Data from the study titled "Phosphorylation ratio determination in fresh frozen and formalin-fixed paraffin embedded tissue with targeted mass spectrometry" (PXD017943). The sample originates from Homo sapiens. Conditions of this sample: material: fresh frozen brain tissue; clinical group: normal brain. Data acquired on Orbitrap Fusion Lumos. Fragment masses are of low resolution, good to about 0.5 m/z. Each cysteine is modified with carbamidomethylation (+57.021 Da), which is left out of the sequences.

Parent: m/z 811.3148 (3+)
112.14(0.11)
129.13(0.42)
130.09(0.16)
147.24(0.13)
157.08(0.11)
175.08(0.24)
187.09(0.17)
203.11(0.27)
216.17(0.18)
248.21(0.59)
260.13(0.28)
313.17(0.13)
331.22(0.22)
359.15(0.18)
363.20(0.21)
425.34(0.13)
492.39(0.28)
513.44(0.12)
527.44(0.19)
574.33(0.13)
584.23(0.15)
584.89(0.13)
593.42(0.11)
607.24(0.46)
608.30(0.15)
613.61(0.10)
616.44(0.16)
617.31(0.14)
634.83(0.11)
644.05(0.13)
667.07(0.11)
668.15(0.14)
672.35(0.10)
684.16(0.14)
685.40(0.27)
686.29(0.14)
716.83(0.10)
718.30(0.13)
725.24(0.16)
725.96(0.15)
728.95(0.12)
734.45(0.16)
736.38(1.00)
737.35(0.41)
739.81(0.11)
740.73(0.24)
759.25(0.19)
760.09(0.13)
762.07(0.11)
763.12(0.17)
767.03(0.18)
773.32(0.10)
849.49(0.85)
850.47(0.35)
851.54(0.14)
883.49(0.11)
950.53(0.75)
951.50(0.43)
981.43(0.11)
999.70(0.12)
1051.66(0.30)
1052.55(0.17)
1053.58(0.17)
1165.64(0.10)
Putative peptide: SDGVKES[Phospho]SES[Phospho]TNTTIEDEDTK - very low, 25%; SDGVKESS[Phospho]ES[Phospho]TNTTIEDEDTK - very low, 20%; SDGVKES[Phospho]SEST[Phospho]NTTIEDEDTK - very low, 15%; SDGVKESS[Phospho]EST[Phospho]NTTIEDEDTK - very low, 10%; none of these - very low, 30%
The fragments leave the site open.
Measured neutral mass: 2430.923 Da
Marked peaks (first sequence): 129.13 = y1-H2O; 147.24 = y1; 175.08 = a2; 203.11 = b2; 248.21 = y2; 260.13 = b3; 331.22 = a4; 359.15 = b4; 363.20 = y3; 425.34 = y7 2+; 492.39 = y4; 607.24 = y5; 608.30 = y5 isotope; 616.44 = b6; 685.40 = b7-H3PO4; 686.29 = b7-H3PO4 isotope; 718.30 = y6-H2O; 725.24 = y18 3+; 736.38 = y6; 737.35 = y6 isotope; 849.49 = y7; 850.47 = y7 isotope; 950.53 = y8; 951.50 = y8 isotope; 981.43 = b9-H2O; 1051.66 = y9; 1052.55 = y9 isotope; 1165.64 = y10